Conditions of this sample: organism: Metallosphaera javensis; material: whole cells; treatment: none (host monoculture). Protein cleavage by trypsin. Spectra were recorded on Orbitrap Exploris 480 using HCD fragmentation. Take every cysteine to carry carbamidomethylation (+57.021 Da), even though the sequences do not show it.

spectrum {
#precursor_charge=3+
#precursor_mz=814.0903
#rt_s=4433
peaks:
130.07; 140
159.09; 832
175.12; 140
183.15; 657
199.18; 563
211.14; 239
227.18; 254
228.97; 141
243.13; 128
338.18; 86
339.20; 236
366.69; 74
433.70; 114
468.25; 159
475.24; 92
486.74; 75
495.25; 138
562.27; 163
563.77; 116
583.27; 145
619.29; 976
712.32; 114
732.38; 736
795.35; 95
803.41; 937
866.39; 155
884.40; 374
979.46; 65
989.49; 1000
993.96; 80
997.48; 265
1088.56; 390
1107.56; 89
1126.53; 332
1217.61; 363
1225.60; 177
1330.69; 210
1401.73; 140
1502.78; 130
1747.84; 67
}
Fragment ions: 989.49 [y8], 619.29 [y5], 803.41 [y7], 159.09 [W immonium], 732.38 [y6], 183.15 [internal LP-CO], 199.18 [a2], 1088.56 [y9], 1217.61 [y10], 227.18 [b2], 211.14 [internal LP], 339.20 [internal PIQ], 1330.69 [y11], 562.27 [y4], 468.25 [internal PIQE], 583.27 [internal PIQED], 175.12 [y1], 1401.73 [y12], 495.25 [y8²⁺], 1502.78 [y13], 243.13 [internal LE], 712.32 [internal PIQEDE], 475.24 [y3], 338.18 [y2], 993.96 [y17-NH3²⁺], 486.74 [y8-NH3²⁺], 366.69 [y6²⁺]
Top hit: ILPIQEDETALEVWAIGSHYR
Confidence: confident
Modified residues: none | Formula: C111H170N28O34 | Calculated monoisotopic mass: 2439.2434 Da | Error: +2.3 ppm | Share of listed intensity explained: 81% | Neutral mass: 2439.249 Da | Residues the ladder does not order: P3-E8